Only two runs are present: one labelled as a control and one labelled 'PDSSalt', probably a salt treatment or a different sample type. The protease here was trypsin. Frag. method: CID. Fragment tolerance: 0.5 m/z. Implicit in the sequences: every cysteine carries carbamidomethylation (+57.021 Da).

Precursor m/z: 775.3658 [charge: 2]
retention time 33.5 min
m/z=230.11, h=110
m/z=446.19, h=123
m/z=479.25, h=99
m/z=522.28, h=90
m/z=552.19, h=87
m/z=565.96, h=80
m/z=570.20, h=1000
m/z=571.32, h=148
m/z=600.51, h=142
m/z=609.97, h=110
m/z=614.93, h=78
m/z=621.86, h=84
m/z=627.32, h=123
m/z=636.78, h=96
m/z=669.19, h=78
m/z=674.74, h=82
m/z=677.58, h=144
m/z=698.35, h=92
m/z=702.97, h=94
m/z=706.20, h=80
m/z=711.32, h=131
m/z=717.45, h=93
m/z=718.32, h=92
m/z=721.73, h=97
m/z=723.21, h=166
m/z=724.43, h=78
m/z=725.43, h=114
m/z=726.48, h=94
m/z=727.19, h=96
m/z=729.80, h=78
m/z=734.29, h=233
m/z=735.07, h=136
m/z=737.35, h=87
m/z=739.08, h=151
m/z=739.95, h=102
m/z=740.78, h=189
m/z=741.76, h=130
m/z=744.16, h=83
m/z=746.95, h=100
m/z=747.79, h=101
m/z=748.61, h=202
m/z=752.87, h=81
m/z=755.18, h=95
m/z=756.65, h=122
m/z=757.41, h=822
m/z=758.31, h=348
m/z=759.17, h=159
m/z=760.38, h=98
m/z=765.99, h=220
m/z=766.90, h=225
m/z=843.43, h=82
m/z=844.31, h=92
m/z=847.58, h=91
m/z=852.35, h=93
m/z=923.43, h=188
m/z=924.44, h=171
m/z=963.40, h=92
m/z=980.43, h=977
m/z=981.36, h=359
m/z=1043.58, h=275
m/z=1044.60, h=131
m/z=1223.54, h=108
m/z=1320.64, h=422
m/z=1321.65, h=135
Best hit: QVVADNPQQPDGAPN
Est. probability: 0.90
Precursor error: +0.1 ppm | Intensity explained: 37% | Observed mass: 1548.717 Da | Residues the ladder does not order: Q1-V3, A4-N6, P7-Q8, P10-A13, P14-N15
Ion assignments: y2+ 230.11, y6-H2O+ 552.19, y6+ 570.20, y6+ M+1 571.32, b6+ 627.32, y7+ 698.35, b7-H2O+ 706.20, b8+ 852.35, y9+ 923.43, b9-NH3+ 963.40, b9+ 980.43, b9+ M+1 981.36, y12+ 1223.54, b13+ 1320.64, b13+ M+1 1321.65